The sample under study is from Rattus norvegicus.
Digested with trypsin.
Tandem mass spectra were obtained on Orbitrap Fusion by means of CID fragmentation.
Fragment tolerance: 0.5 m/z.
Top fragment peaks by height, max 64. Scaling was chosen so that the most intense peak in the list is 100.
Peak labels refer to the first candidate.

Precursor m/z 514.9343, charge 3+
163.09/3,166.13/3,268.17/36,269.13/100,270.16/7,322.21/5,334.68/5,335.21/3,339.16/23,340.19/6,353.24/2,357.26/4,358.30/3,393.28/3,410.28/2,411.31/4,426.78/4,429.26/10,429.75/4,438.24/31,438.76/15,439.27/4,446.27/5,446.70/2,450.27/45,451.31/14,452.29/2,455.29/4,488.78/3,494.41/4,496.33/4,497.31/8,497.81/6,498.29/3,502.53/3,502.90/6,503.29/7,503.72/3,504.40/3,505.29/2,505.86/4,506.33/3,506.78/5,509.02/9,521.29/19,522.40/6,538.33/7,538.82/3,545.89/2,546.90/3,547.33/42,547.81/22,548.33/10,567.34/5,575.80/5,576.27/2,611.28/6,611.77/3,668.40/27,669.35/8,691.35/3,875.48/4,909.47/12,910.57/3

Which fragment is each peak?
322.21: y2+; 393.28: y3+; 429.26: y9-H2O++; 438.24: y9++; 450.27: y4+; 451.31: y4+ isotope; 488.78: y10++; 509.02: precursor-H2O+++; 521.29: y5+; 522.40: y5+ isotope; 547.33: b8++; 567.34: b2+; 668.40: b3+; 669.35: b3+ isotope; 691.35: y7+; 875.48: y9+; 909.47: b6+; 910.57: b6+ isotope

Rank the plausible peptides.
[iTRAQ8plex]-DFTPSGIAGAFR, very high, 99%

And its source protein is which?
ATP synthase F(0) complex subunit f, mitochondrial (Atp5mf, D3ZAF6), residues 28 to 39; number of other genes with the same peptide: 2.

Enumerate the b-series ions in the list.
b2, b3, b6 and b8.

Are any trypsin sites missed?
None were missed.

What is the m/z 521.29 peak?
The ion observed at m/z 521.29 is y5+. It represents the last 5 residues (AGAFR), charge 1+.